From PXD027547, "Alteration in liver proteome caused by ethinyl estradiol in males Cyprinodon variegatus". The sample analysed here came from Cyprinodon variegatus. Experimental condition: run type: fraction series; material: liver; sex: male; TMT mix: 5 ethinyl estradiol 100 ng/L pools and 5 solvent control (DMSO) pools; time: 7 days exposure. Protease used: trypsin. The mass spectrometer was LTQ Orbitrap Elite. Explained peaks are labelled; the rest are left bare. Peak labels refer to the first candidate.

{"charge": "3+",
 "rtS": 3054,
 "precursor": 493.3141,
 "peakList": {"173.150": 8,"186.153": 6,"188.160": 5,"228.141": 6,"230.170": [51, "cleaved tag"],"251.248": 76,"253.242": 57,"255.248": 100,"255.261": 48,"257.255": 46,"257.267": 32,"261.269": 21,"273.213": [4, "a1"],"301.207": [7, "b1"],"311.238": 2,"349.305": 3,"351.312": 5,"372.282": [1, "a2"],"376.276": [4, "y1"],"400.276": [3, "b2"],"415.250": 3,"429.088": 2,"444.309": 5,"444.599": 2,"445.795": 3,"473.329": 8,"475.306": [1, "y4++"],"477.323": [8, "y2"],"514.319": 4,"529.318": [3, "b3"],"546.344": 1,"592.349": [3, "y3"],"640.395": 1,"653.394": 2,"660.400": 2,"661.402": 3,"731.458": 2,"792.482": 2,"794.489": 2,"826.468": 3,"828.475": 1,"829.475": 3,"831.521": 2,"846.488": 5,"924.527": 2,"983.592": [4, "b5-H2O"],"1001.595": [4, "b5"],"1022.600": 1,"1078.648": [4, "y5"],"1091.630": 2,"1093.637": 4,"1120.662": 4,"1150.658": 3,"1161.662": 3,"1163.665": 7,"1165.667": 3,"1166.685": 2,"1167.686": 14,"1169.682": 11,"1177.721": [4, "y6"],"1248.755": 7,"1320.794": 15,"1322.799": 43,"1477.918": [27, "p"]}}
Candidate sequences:
* (+229.16)-AVEK(+229.16)DTK(+229.16): 90%
Mods: a TMT 6/10/11-plex tag on the N-terminus, a TMT 6/10/11-plex tag on K4 and a TMT 6/10/11-plex tag on K7
Calculated monoisotopic mass: 1476.9120 Da
Precursor mass error: +5.7 ppm
Backbone bonds with an ion: 6 of 6
Measured neutral mass: 1476.920 Da
Order not fixed by the main ion series: none